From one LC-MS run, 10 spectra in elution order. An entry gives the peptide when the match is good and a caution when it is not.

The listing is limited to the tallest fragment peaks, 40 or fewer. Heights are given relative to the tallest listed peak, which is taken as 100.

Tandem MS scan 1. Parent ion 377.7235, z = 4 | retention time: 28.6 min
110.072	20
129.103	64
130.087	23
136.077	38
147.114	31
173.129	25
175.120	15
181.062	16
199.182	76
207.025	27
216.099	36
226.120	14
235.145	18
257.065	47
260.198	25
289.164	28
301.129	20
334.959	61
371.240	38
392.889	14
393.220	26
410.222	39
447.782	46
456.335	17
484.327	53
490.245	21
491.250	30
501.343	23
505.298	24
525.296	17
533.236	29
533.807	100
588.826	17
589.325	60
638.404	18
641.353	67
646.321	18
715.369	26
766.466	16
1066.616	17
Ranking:
- IISQGN(+0.98)KQHLQLK (confidence 0.99)
Mods: deamidation on N6
Formula: C66H114N20O20
Precursor neutral mass: 1506.865 Da
Assigned peaks:
110.072	20	imm. H
129.103	64	y1-H2O
130.087	23	y1-NH3
136.077	38	unassigned
147.114	31	y1
173.129	25	unassigned
175.120	15	unassigned
181.062	16	unassigned
199.182	76	a2
207.025	27	unassigned
216.099	36	internal SQ
226.120	14	unassigned
235.145	18	unassigned
257.065	47	unassigned
260.198	25	y2
289.164	28	unassigned
301.129	20	unassigned
334.959	61	unassigned
371.240	38	unassigned
392.889	14	unassigned
393.220	26	unassigned
410.222	39	unassigned
447.782	46	y7++
456.335	17	unassigned
484.327	53	unassigned
490.245	21	unassigned
491.250	30	unassigned
501.343	23	y4
505.298	24	y8++
525.296	17	y9-NH3++
533.236	29	unassigned
533.807	100	y9++
588.826	17	unassigned
589.325	60	y10-NH3++
638.404	18	y5
641.353	67	y11++
646.321	18	unassigned
715.369	26	unassigned
766.466	16	y6
1066.616	17	y9

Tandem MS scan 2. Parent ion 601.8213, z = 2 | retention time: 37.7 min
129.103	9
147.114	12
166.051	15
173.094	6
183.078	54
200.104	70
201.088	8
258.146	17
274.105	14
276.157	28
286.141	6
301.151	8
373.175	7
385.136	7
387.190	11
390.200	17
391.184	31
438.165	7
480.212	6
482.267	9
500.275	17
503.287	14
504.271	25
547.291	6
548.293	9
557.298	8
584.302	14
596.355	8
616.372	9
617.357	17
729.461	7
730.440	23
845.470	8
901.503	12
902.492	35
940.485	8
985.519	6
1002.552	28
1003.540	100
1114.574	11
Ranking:
- AQTGDLLIN(+0.98)EK (confidence 0.99)
Mods: deamidation on N9
Formula: C51H87N13O20
Precursor neutral mass: 1201.628 Da
Assigned peaks:
129.103	9	y1-H2O
147.114	12	y1
166.051	15	unassigned
173.094	6	unassigned
183.078	54	b2-NH3
200.104	70	b2
201.088	8	unassigned
258.146	17	y2-H2O
274.105	14	internal TGD
276.157	28	y2
286.141	6	internal GDL
301.151	8	b3
373.175	7	y3-H2O
385.136	7	unassigned
387.190	11	internal TGDL
390.200	17	unassigned
391.184	31	y3
438.165	7	unassigned
480.212	6	unassigned
482.267	9	unassigned
500.275	17	unassigned
503.287	14	unassigned
504.271	25	y4
547.291	6	unassigned
548.293	9	unassigned
557.298	8	y10-H2O++
584.302	14	unassigned
596.355	8	unassigned
616.372	9	unassigned
617.357	17	y5
729.461	7	unassigned
730.440	23	y6
845.470	8	y7
901.503	12	unassigned
902.492	35	y8
940.485	8	unassigned
985.519	6	y9-H2O
1002.552	28	unassigned
1003.540	100	y9
1114.574	11	y10-NH3

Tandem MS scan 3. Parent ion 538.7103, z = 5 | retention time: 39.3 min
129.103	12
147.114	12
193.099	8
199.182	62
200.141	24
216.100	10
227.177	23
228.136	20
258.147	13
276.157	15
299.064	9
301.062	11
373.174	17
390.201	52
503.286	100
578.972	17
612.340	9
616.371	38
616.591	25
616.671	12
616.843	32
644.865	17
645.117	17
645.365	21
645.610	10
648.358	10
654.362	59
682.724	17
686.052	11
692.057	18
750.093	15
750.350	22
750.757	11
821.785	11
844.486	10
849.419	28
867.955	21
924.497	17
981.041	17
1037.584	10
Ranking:
- IISQGNKQHLQLKAQTGDLLINEK (confidence 0.90)
Mods: none
Formula: C117H201N35O37
Precursor neutral mass: 2688.515 Da
Assigned peaks:
129.103	12	y1-H2O
147.114	12	y1
193.099	8	unassigned
199.182	62	a2
200.141	24	internal KA
216.100	10	internal SQ
227.177	23	b2
228.136	20	internal IN
258.147	13	y2-H2O
276.157	15	y2
299.064	9	unassigned
301.062	11	unassigned
373.174	17	y3-NH3
390.201	52	y3
503.286	100	y4
578.972	17	unassigned
612.340	9	unassigned
616.371	38	y5
616.591	25	unassigned
616.671	12	unassigned
616.843	32	unassigned
644.865	17	unassigned
645.117	17	unassigned
645.365	21	unassigned
645.610	10	unassigned
648.358	10	unassigned
654.362	59	b18+++
682.724	17	unassigned
686.052	11	unassigned
692.057	18	b19+++
750.093	15	y20+++
750.350	22	unassigned
750.757	11	unassigned
821.785	11	y22+++
844.486	10	y7
849.419	28	unassigned
867.955	21	unassigned
924.497	17	unassigned
981.041	17	b18++
1037.584	10	b19++

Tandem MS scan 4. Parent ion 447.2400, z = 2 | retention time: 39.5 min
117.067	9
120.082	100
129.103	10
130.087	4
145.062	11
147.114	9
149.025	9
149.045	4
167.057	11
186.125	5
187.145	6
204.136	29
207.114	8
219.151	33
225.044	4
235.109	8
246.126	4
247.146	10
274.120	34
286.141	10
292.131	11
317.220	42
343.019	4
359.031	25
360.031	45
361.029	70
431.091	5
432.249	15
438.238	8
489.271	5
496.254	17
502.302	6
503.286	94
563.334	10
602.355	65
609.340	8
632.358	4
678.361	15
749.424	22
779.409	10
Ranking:
- GSFVAN(+0.98)LGK (confidence 0.90)
Mods: deamidation on N6
Formula: C40H64N10O13
Precursor neutral mass: 892.465 Da
Assigned peaks:
117.067	9	a2
120.082	100	imm. F
129.103	10	y1-H2O
130.087	4	y1-NH3
145.062	11	b2
147.114	9	y1
149.025	9	unassigned
149.045	4	unassigned
167.057	11	unassigned
186.125	5	y2-H2O
187.145	6	unassigned
204.136	29	y2
207.114	8	internal SF-CO
219.151	33	internal FV-CO
225.044	4	unassigned
235.109	8	internal SF
246.126	4	unassigned
247.146	10	internal FV
274.120	34	b3-H2O
286.141	10	internal VAN(+0.98)
292.131	11	b3
317.220	42	y3
343.019	4	unassigned
359.031	25	unassigned
360.031	45	unassigned
361.029	70	unassigned
431.091	5	unassigned
432.249	15	y4
438.238	8	prec-H2O++
489.271	5	unassigned
496.254	17	unassigned
502.302	6	unassigned
503.286	94	y5
563.334	10	unassigned
602.355	65	y6
609.340	8	unassigned
632.358	4	unassigned
678.361	15	unassigned
749.424	22	y7
779.409	10	unassigned

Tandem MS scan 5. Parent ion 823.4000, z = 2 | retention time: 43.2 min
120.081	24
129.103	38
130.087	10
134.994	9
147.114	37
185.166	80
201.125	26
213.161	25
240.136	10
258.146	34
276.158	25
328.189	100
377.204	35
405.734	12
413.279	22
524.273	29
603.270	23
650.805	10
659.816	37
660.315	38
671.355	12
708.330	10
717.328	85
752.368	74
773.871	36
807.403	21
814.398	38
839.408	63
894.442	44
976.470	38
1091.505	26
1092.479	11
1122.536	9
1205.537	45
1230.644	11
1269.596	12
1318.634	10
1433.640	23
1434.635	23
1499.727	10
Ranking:
- VIDINDHSPMFTEK (confidence 0.90)
Mods: none
Formula: C72H112N18O24S
Precursor neutral mass: 1644.785 Da
Assigned peaks:
120.081	24	imm. F
129.103	38	y1-H2O
130.087	10	y1-NH3
134.994	9	unassigned
147.114	37	y1
185.166	80	a2
201.125	26	unassigned
213.161	25	b2
240.136	10	unassigned
258.146	34	y2-H2O
276.158	25	y2
328.189	100	b3
377.204	35	y3
405.734	12	unassigned
413.279	22	unassigned
524.273	29	y4
603.270	23	y10++
650.805	10	y11-H2O++
659.816	37	y11++
660.315	38	y11++ 13C
671.355	12	unassigned
708.330	10	y12-H2O++
717.328	85	y12++
752.368	74	y6
773.871	36	y13++
807.403	21	b7
814.398	38	prec-H2O++
839.408	63	y7
894.442	44	b8
976.470	38	y8
1091.505	26	y9
1092.479	11	unassigned
1122.536	9	b10
1205.537	45	y10
1230.644	11	unassigned
1269.596	12	b11
1318.634	10	y11
1433.640	23	y12
1434.635	23	y12 13C
1499.727	10	unassigned

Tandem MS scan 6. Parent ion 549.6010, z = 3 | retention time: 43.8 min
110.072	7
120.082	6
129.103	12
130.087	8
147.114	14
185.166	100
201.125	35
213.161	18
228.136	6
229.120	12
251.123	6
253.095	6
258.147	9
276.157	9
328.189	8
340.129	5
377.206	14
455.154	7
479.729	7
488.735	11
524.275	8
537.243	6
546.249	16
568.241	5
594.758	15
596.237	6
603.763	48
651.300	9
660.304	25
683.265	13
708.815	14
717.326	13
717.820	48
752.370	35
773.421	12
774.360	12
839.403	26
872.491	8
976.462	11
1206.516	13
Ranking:
- VIDIN(+0.98)DHSPMFTEK (confidence 0.99)
Mods: deamidation on N5
Formula: C72H111N17O25S
Precursor neutral mass: 1645.781 Da
Assigned peaks:
110.072	7	imm. H
120.082	6	imm. F
129.103	12	y1-H2O
130.087	8	y1-NH3
147.114	14	y1
185.166	100	a2
201.125	35	internal ID-CO
213.161	18	b2
228.136	6	unassigned
229.120	12	internal ID
251.123	6	unassigned
253.095	6	internal DH
258.147	9	y2-H2O
276.157	9	y2
328.189	8	b3
340.129	5	internal DHS
377.206	14	y3
455.154	7	internal N(+0.98)DHS
479.729	7	y8-H2O++
488.735	11	y8++
524.275	8	y4
537.243	6	y9-H2O++
546.249	16	y9++
568.241	5	unassigned
594.758	15	y10-H2O++
596.237	6	unassigned
603.763	48	y10++
651.300	9	y11-H2O++
660.304	25	y11++
683.265	13	unassigned
708.815	14	y12-H2O++
717.326	13	unassigned
717.820	48	y12++
752.370	35	y6
773.421	12	unassigned
774.360	12	y13++
839.403	26	y7
872.491	8	unassigned
976.462	11	y8
1206.516	13	y10

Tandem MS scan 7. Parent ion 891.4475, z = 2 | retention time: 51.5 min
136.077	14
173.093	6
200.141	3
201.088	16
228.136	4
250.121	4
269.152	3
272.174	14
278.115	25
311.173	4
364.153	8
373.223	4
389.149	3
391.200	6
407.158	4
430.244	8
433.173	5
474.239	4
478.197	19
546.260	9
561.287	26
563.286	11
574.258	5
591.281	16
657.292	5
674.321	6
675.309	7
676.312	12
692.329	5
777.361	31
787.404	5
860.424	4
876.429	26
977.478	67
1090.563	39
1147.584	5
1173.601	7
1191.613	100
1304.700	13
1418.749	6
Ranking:
- AEYNITLTVTDMGTPR (confidence 0.50)
- AEYNITITVTDMGTPR (confidence 0.50)
The sequence fits with Ile and with Leu.
Precursor neutral mass: 1780.880 Da
Assigned peaks (first sequence):
136.077	14	imm. Y
173.093	6	a2
200.141	3	internal NI-CO
201.088	16	b2
228.136	4	internal NI
250.121	4	internal YN-CO
269.152	3	unassigned
272.174	14	y2
278.115	25	internal YN
311.173	4	unassigned
364.153	8	b3
373.223	4	y3
389.149	3	internal EYN-H2O
391.200	6	internal YNI
407.158	4	internal EYN
430.244	8	y4
433.173	5	unassigned
474.239	4	unassigned
478.197	19	b4
546.260	9	unassigned
561.287	26	y5
563.286	11	a5
574.258	5	b5-NH3
591.281	16	b5
657.292	5	unassigned
674.321	6	b6-H2O
675.309	7	b6-NH3
676.312	12	y6
692.329	5	b6
777.361	31	y7
787.404	5	b7-H2O
860.424	4	unassigned
876.429	26	y8
977.478	67	y9
1090.563	39	y10
1147.584	5	unassigned
1173.601	7	y11-H2O
1191.613	100	y11
1304.700	13	y12
1418.749	6	y13

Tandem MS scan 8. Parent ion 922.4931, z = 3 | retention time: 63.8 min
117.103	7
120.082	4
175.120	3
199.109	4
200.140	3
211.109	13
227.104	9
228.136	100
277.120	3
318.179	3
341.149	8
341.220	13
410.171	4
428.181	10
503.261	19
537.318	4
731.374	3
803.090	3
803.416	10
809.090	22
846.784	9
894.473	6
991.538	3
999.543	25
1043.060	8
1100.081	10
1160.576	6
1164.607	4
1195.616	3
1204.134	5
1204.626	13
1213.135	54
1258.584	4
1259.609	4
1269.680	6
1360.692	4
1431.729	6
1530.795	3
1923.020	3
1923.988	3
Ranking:
- VQIPENSPLGSLVATVSARDLDGGANGK (confidence 0.99)
Mods: none
Formula: C117H197N35O42
Precursor neutral mass: 2764.457 Da
Assigned peaks:
117.103	7	unassigned
120.082	4	unassigned
175.120	3	unassigned
199.109	4	internal PE-CO
200.140	3	a2
211.109	13	b2-NH3
227.104	9	internal PE
228.136	100	b2
277.120	3	unassigned
318.179	3	y3
341.149	8	internal PEN
341.220	13	b3
410.171	4	unassigned
428.181	10	internal PENS
503.261	19	y6
537.318	4	unassigned
731.374	3	y8
803.090	3	unassigned
803.416	10	unassigned
809.090	22	y25+++
846.784	9	y26+++
894.473	6	y19++
991.538	3	unassigned
999.543	25	y21++
1043.060	8	y22++
1100.081	10	y23++
1160.576	6	y12
1164.607	4	y24++
1195.616	3	unassigned
1204.134	5	y25-H2O++
1204.626	13	y25-NH3++
1213.135	54	y25++
1258.584	4	unassigned
1259.609	4	unassigned
1269.680	6	y26++
1360.692	4	y14
1431.729	6	y15
1530.795	3	y16
1923.020	3	unassigned
1923.988	3	unassigned

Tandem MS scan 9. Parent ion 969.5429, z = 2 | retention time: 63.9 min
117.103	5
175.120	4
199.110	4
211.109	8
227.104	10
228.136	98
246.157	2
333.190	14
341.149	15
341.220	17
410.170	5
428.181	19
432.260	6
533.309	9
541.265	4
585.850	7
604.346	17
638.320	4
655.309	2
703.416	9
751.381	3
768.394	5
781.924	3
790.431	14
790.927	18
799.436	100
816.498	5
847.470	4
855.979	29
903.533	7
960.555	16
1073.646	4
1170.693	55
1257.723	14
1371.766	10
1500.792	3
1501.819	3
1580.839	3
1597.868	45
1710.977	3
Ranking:
- VQIPENSPLGSLVATVSAR (confidence 0.99)
Mods: none
Formula: C84H144N24O28
Precursor neutral mass: 1937.071 Da
Assigned peaks:
117.103	5	unassigned
175.120	4	y1
199.110	4	internal PE-CO
211.109	8	b2-NH3
227.104	10	internal PE
228.136	98	b2
246.157	2	y2
333.190	14	y3
341.149	15	internal PEN
341.220	17	b3
410.170	5	unassigned
428.181	19	internal PENS
432.260	6	y4
533.309	9	y5
541.265	4	unassigned
585.850	7	y12++
604.346	17	y6
638.320	4	internal PENSPL
655.309	2	unassigned
703.416	9	y7
751.381	3	unassigned
768.394	5	b7
781.924	3	unassigned
790.431	14	y16-H2O++
790.927	18	y16-NH3++
799.436	100	y16++
816.498	5	y8
847.470	4	y17-NH3++
855.979	29	y17++
903.533	7	y9
960.555	16	y10
1073.646	4	y11
1170.693	55	y12
1257.723	14	y13
1371.766	10	y14
1500.792	3	unassigned
1501.819	3	unassigned
1580.839	3	y16-NH3
1597.868	45	y16
1710.977	3	unassigned

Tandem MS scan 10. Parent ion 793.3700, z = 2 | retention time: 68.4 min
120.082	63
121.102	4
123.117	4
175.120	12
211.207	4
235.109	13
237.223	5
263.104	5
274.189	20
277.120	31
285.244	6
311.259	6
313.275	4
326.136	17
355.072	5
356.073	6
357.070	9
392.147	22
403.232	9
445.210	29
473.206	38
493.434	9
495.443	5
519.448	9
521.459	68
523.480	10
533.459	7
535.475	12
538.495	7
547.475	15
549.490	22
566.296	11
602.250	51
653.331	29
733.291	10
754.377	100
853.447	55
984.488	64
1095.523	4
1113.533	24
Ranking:
- (-17.03)-QVDFEMVTSYEVR (confidence 0.99)
Mods: cyclisation to pyroglutamate on the N-terminus
Formula: C70H104N16O24S
Precursor neutral mass: 1584.725 Da
Assigned peaks:
120.082	63	imm. F
121.102	4	unassigned
123.117	4	unassigned
175.120	12	y1
211.207	4	unassigned
235.109	13	internal DF-CO
237.223	5	unassigned
263.104	5	internal DF
274.189	20	y2
277.120	31	internal FE
285.244	6	unassigned
311.259	6	unassigned
313.275	4	unassigned
326.136	17	b3
355.072	5	unassigned
356.073	6	unassigned
357.070	9	unassigned
392.147	22	internal DFE
403.232	9	y3
445.210	29	a4
473.206	38	b4
493.434	9	unassigned
495.443	5	unassigned
519.448	9	unassigned
521.459	68	unassigned
523.480	10	unassigned
533.459	7	unassigned
535.475	12	unassigned
538.495	7	unassigned
547.475	15	unassigned
549.490	22	unassigned
566.296	11	y4
602.250	51	b5
653.331	29	y5
733.291	10	b6
754.377	100	y6
853.447	55	y7
984.488	64	y8
1095.523	4	y9-H2O
1113.533	24	y9

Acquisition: Organism: Homo sapiens. The peptides result from digestion with trypsin. For these spectra the fragmentation method was HCD.